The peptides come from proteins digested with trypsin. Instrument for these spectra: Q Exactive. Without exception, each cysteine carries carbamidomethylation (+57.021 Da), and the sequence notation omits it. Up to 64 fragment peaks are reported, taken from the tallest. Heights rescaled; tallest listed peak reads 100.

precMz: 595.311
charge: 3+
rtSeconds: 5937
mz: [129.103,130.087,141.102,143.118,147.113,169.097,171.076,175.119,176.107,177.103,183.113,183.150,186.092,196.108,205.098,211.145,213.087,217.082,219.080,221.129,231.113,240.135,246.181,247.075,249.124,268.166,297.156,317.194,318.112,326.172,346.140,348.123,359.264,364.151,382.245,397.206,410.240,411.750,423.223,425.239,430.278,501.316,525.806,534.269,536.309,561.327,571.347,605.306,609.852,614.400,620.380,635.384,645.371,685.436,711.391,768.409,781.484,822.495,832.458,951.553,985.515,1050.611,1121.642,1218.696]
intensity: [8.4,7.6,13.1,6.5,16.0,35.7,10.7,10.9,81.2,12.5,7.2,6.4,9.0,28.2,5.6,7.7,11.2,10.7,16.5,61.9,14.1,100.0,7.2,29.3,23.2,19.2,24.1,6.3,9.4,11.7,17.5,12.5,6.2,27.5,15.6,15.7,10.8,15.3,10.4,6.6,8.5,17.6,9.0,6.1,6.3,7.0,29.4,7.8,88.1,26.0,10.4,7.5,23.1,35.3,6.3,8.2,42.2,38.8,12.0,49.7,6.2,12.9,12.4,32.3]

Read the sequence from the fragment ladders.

Since the precursor at m/z 595.311 has charge 3+, its neutral mass is 1782.911 Da.

y series, C-terminal residue first, counted from water plus a proton (19.018):
y1 175.119: +156.101 = R
y3 317.194: +142.075 = possibly A + A
y4 430.278: +113.084 = L/I
y5 501.316: +71.038 = A
y6 614.400: +113.084 = L/I
y7 685.436: +71.036 = A
y8 822.495: +137.059 = H
y10 1050.611: +228.116 = perhaps D + L/I, or E + V (order unknown)
y11 1121.642: +71.031 = A
y12 1218.696: +97.054 = P
From the end of the y ladder to the whole peptide (MH+): 565.22 = an unread stretch

With a proton (1.007) as the starting point, the b ladder from the N-terminus reads:
b2 249.124: +248.117 = perhaps F + T (order unknown)
b3 364.151: +115.027 = D

From b 364.151, y 1218.696 and the neutral mass: 202.08 = perhaps A + M, or D + S, or T + T (order unknown)

The steps fix <248.117>D<202.08>PA<228.116>HALAL<142.075>R, where a mass stands for residues that they leave open. L = Leu or Ile.

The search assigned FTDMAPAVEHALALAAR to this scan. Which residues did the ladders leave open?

FT accounts for the 248.117 gap (calc. 248.116).
MA accounts for the 202.08 gap (calc. 202.078).
VE accounts for the 228.116 gap (calc. 228.111).
AA accounts for the 142.075 gap (calc. 142.074).
Peptide mass: 1782.909 Da (calculated).

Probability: 0.99
Fragment annotation: y1 = 175.119, y3 = 317.194, y4 = 430.278, y5 = 501.316, y6 = 614.400, y7 = 685.436, y8 = 822.495, y8^2 = 411.750, y10 = 1050.611, y10^2 = 525.806, y11 = 1121.642, y11^2 = 561.327, y12 = 1218.696, y12^2 = 609.852, y13^2 = 645.371, y15^2 = 768.409, b2 = 249.124, b3 = 364.151, b2-H2O = 231.113, b3-H2O = 346.140, a2 = 221.129, internal-AP-CO = 141.102, internal-AP = 169.097, internal-TD = 217.082, internal-DM-CO = 219.080, internal-APA = 240.135, internal-DM = 247.075, internal-PAV = 268.166, internal-DMA = 318.112, internal-TDM = 348.123, internal-PAVE = 397.206, internal-PAVEH = 534.269, internal-PAVEHA = 605.306